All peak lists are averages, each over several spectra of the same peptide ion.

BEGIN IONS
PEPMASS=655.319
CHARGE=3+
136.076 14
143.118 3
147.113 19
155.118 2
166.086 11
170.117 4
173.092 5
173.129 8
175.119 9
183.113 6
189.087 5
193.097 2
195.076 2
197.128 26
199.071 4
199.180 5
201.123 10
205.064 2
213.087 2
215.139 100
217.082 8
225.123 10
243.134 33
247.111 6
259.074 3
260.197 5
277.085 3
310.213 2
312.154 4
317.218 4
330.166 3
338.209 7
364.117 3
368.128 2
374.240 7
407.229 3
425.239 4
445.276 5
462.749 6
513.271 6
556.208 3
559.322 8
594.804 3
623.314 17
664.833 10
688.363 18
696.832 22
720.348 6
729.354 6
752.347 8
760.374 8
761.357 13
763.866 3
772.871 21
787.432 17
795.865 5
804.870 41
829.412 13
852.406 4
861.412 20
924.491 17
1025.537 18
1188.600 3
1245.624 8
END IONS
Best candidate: EILSEM[+15.9949]GYTHVENAGGLK
Confidence: confident, 99%
Close rivals: n/a
Formula: C84H134N22O30S; Matched intensity: 84%; Protein's organism: Escherichia coli
Identified fragments:
- y1+, 147.113
- y2+, 260.197
- y3+, 317.218
- y4+, 374.240
- y5+, 445.276
- y6+, 559.322
- y7+, 688.363
- y8+, 787.432
- y9+, 924.491
- y9++, 462.749
- y10+, 1025.537
- y10++, 513.271
- y11+, 1188.600
- y11++, 594.804
- y12+, 1245.624
- y12++, 623.314
- y13++, 696.832
- y14++, 761.357
- y15++, 804.870
- y16++, 861.412
- b2+, 243.134
- b14++, 795.865
- y13-CH4SO++, 664.833
- y14-CH4SO++, 729.354
- y14-H2O++, 752.347
- y15-CH4SO++, 772.871
- y16-CH4SO++, 829.412
- y16-H2O++, 852.406
- b2-H2O+, 225.123
- b3-H2O+, 338.209
- b4-H2O+, 425.239
- a2+, 215.139
- int LS-CO, 173.129
- int LS-H2O, 183.113
- int SE-CO, 189.087
- int SE-H2O, 199.071
- int LS, 201.123
- int M[+15.9949]G, 205.064
- int SE, 217.082
- int EM[+15.9949]-H2O, 259.074
- int EM[+15.9949], 277.085
- int LSE-H2O, 312.154
- int LSE, 330.166
- int SEM[+15.9949], 364.117
- int M[+15.9949]GY, 368.128
- immonium Y, 136.076

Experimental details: Source species: Escherichia coli. The experiment used HCD for fragmentation.